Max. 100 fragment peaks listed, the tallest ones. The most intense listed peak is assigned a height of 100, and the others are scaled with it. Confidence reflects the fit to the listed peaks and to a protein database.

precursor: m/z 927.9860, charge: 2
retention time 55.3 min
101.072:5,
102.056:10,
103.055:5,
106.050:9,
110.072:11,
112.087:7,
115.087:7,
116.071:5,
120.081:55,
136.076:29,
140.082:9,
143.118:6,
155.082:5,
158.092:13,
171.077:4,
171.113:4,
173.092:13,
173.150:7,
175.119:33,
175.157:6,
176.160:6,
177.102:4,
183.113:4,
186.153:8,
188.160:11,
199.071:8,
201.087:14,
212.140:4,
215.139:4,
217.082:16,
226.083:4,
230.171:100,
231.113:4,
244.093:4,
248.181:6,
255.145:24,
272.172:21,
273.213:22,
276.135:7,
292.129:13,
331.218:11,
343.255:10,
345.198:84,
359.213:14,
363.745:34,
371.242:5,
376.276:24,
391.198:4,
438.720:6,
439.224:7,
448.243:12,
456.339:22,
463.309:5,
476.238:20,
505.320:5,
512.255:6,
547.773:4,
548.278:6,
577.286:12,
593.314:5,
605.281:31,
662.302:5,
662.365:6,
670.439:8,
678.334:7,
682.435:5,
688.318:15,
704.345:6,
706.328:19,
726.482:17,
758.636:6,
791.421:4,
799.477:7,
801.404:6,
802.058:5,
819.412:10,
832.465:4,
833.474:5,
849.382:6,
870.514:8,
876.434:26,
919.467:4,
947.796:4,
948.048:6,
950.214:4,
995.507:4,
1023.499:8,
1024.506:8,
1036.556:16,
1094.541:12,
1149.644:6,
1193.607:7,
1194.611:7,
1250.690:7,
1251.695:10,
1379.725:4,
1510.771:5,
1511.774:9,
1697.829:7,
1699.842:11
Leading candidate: (+229.16)-DMETIGFAVYQVPR, very high
Calculated mass: 1853.9549 Da
Precursor error: +1.4 ppm
Bond coverage: 12 of 13
Protein: Calpain-1 catalytic subunit (Capn1, O35350)
Organism: Mus musculus
Stretches of unproven order: Y10-Q11
Peak annotations: 230.171 -> intact tag, 345.198 -> b1, 120.081 -> imm F, 175.119 -> y1, 605.281 -> b3, 136.076 -> imm Y, 876.434 -> b6, 255.145 -> y2-NH3, 272.172 -> y2, 476.238 -> b2, 706.328 -> b4, 1036.556 -> y9, 688.318 -> b4-H2O, 292.129 -> int(YQ), 158.092 -> y1-NH3, 1094.541 -> b8, 577.286 -> a3, 448.243 -> a2, 819.412 -> b5, 1251.695 -> y11 isotope, 102.056 -> imm E, 1024.506 -> b7 isotope, 1023.499 -> b7, 1194.611 -> b9 isotope, 1193.607 -> b9, 1250.690 -> y11, 112.087 -> imm R-NH3, 678.334 -> a4, 276.135 -> int(GFA), 143.118 -> int(IG-CO), 1149.644 -> y10, 662.365 -> y5, 801.404 -> b5-H2O, 101.072 -> imm Q, 371.242 -> y3, 1510.771 -> y13, 832.465 -> y7, 995.507 -> a7, 215.139 -> int(TI), 791.421 -> a5, 171.113 -> int(IG), 1379.725 -> y12, 391.198 -> int(VYQ), 919.467 -> parent-NH3²⁺

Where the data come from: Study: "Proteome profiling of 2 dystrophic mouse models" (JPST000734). The sample under study is from Mus musculus. The sample: strain: C57BL/6 background; material: tibialis anterior muscle; health: mixed: healthy and Duchenne muscular dystrophy models; time: 16 weeks of age; multiplexed genotypes: wild type, mdx, mdx52 (3 mice each); fraction: IEF fraction 34. Protease: trypsin. Acquired on Q Exactive with HCD.